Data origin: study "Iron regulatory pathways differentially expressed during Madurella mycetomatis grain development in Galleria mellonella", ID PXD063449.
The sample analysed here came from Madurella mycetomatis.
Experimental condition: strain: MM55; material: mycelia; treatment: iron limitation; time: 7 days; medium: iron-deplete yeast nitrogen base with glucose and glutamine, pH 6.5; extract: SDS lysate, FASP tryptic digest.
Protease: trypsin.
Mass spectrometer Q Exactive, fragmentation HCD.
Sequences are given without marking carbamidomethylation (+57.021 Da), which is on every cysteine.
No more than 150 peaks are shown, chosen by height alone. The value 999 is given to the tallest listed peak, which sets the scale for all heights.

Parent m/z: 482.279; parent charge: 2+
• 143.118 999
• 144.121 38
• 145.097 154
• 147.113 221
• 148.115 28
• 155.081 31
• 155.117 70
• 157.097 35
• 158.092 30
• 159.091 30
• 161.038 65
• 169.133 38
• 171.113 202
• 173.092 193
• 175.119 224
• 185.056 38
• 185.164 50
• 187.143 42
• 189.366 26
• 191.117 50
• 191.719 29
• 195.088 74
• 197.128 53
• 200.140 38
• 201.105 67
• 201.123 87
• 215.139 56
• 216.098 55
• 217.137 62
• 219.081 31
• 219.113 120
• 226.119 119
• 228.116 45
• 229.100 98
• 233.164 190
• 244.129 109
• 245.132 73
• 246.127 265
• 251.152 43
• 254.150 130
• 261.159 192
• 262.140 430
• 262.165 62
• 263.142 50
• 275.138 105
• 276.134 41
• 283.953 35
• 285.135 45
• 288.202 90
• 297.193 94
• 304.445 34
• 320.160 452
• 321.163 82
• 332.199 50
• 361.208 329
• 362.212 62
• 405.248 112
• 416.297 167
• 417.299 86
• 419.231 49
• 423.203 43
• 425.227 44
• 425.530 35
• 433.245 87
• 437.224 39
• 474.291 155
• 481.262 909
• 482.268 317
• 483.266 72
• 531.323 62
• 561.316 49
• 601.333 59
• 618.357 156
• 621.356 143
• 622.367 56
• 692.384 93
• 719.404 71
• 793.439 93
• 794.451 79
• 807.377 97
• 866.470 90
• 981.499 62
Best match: GITAFIVDK (0.99)
Modifications: none | Elemental formula: C45H74N10O13 | Calculated monoisotopic mass: 962.5437 Da | Bond coverage: 6 of 8 | From protein: Short/branched chain specific acyl-CoA dehydrogenase, mitochondrial (MMYC01_203943, A0A175WAP7) | Observed mass: 962.543 Da
Identified fragments:
mz,ion
143.12,a2
144.12,a2 iso1
147.11,y1
148.12,y1 iso1
171.11,b2
244.13,y2-H2O
254.15,b3-H2O
262.14,y2
263.14,y2 iso1
320.16,internal-TAF
321.16,internal-TAF iso1
332.20,internal-AFI
361.21,y3
362.21,y3 iso1
433.25,internal-ITAF
474.29,y4
621.36,y5
793.44,y7